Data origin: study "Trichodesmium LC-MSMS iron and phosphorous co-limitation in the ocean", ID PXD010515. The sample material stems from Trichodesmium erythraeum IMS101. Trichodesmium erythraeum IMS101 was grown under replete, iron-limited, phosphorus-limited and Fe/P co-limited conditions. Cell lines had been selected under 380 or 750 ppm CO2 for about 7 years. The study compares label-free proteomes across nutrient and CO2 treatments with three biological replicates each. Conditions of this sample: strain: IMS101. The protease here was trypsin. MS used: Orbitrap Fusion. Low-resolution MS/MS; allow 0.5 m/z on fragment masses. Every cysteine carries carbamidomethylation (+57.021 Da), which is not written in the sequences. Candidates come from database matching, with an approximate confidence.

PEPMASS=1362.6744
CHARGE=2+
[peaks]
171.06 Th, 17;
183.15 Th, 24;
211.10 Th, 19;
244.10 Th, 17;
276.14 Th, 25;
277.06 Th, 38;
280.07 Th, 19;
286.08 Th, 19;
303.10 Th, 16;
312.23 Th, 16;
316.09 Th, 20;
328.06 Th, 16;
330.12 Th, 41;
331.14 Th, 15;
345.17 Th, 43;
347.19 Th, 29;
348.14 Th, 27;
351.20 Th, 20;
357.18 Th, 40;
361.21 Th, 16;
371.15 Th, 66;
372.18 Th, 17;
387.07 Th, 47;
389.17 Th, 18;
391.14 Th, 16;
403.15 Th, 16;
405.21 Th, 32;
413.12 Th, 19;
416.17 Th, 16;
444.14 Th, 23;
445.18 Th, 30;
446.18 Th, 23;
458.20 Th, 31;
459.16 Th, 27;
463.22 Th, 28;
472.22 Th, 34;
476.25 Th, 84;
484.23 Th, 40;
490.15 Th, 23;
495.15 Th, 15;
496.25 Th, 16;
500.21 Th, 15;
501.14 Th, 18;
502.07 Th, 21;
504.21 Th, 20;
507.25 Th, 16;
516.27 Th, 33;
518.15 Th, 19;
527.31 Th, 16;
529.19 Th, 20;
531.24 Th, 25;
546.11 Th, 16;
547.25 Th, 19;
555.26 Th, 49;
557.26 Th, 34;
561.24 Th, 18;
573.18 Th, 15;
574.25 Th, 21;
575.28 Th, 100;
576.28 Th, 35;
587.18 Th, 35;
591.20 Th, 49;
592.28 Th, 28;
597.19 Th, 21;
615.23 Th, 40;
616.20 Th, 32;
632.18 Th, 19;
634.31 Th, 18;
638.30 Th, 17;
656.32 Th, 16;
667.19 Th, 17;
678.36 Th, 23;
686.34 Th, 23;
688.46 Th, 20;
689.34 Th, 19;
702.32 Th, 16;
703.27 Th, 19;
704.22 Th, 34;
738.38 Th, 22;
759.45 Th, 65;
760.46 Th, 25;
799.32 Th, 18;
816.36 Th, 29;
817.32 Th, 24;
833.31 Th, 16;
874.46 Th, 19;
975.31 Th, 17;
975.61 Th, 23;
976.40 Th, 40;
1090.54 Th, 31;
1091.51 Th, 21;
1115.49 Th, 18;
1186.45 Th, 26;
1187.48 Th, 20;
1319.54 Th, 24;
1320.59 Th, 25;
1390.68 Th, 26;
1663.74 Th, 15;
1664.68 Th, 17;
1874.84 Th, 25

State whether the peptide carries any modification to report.
No, nothing to report.

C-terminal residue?
Residue: lysine (K).

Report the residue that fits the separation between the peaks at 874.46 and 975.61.
Measured gap 101.15 versus residue mass 101.05: a match to threonine (T).

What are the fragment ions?
347.19 → y3 +TVK
476.25 → y4 +E
575.28 → y5 +V
688.46 → y6 +I
759.45 → y7 +A
874.46 → y8 +D
975.61 → y9 +T
1090.54 → y10 +D
1319.54 → y12 +TQ
1390.68 → y13 +A
1663.74 → y15 +CL
277.06 → b2 +EF
348.14 → b3 +A
405.21 → b4 +G
518.15 → b5 +I
704.22 → b7 +DA
458.20 → y4-H2O
330.12 → b3-H2O
387.07 → b4-H2O
500.21 → b5-H2O
615.23 → b6-H2O
686.34 → b7-H2O
833.31 → b8-H2O
490.15 → a5
576.28 → y5 iso1
760.46 → y7 iso1
1091.51 → y10 iso1
1664.68 → y15 iso1

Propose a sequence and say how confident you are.
#1 EFAGIDAFPICLATQDTDAIVETVK	99%

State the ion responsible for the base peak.
The signal at m/z 575.28 corresponds to y5, namely the last 5 residues (VETVK), charge 1+.

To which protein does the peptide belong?
Malate dehydrogenase (Oxaloacetate decarboxylating) (Tery_3983, Q10XL6), residues 176 to 200.

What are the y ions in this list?
y3, y4, y5, y6, y7, y8, y9, y10, y12, y13 and y15.